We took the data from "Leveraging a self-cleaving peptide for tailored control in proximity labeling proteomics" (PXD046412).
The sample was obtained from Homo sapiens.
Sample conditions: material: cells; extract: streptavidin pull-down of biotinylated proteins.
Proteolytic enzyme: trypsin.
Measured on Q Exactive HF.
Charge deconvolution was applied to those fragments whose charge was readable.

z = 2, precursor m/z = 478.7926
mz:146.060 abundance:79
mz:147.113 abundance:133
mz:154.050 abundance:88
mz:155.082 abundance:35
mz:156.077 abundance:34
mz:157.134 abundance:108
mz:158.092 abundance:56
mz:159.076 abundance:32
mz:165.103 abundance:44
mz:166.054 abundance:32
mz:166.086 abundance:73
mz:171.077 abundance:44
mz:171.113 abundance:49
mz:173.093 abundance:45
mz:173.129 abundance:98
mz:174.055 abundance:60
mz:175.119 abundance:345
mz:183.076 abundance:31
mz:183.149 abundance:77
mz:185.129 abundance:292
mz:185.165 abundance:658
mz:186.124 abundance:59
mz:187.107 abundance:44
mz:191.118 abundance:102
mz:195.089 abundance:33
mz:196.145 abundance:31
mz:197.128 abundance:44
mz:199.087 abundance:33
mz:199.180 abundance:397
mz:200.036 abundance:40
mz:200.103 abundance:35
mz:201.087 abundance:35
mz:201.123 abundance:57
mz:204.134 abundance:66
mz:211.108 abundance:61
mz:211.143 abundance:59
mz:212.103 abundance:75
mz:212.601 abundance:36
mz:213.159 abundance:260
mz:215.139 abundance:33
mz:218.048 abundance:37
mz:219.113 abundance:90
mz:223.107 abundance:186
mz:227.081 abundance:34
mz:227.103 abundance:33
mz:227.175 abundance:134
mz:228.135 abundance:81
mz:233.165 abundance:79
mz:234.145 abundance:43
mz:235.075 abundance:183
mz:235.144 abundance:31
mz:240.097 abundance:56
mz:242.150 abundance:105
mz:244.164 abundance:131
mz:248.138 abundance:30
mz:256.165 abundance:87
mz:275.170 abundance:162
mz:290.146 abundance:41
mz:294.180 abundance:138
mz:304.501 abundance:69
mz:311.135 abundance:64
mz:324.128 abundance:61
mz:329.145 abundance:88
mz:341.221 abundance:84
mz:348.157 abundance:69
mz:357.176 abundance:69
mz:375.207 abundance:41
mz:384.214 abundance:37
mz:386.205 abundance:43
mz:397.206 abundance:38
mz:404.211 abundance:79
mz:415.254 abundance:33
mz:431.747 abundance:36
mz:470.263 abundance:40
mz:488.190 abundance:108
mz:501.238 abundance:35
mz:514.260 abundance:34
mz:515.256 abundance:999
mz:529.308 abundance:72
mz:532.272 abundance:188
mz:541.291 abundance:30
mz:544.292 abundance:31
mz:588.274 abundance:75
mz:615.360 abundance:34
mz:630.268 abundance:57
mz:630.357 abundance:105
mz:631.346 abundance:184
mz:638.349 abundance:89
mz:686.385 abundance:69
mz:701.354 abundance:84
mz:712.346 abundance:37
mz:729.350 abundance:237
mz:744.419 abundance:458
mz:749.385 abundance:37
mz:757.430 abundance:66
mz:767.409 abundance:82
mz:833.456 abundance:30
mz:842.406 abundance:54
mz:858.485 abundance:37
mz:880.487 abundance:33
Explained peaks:
- y1 +K, 147.11
- y2 +G, 204.13
- y3 +A, 275.17
- y4 +E, 404.21
- y5 +Q, 532.27
- y6 +V, 631.35
- y7 +L, 744.42
- b2 +VI, 213.16
- y2-18, 186.12
- y2-17, 187.11
- y4-18, 386.21
- y5-18, 514.26
- a2, 185.17
- QEA-18 internal, 311.14
- QEA internal, 329.15
- VQE internal, 357.18
- LVQE internal, 470.26
Rank 1: VILVQEAGK [confident, 99%]
Mods: none
Molecular formula: C43H77N11O13
Calculated mass: 955.5702 Da
Explained intensity: 27%
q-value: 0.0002
Source protein: Protein ECT2 (ECT2, Q9H8V3)
Observed mass: 955.571 Da